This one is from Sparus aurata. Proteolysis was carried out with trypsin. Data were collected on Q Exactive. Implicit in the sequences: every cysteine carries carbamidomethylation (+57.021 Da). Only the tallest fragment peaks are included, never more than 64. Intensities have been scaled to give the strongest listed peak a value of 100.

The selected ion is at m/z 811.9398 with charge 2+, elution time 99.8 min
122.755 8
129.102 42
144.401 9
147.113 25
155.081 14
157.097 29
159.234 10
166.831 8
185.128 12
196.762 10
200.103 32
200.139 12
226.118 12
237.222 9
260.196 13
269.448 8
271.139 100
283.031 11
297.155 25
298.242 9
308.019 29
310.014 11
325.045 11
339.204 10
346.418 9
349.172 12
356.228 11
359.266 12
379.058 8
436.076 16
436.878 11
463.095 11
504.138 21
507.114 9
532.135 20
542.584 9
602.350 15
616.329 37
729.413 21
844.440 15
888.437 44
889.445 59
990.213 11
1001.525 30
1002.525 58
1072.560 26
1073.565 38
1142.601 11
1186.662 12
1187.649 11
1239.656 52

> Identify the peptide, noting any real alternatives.
GVNLPGAAVDLPAVSDK (prob. 0.99)

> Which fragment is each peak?
129.102 a2, 147.113 y1, 157.097 b2, 200.103 int. GAA, 226.118 int. PGA, 271.139 b3, 297.155 int. PGAA, 339.204 int. LPGA, 349.172 y3, 616.329 y6, 729.413 y7, 844.440 y8, 1142.601 y12, 1239.656 y13

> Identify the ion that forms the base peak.
That peak, m/z 271.139, is b3: the first 3 residues (GVN), charge 1+.

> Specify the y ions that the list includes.
y1, y3, y6, y7, y8, y12 and y13.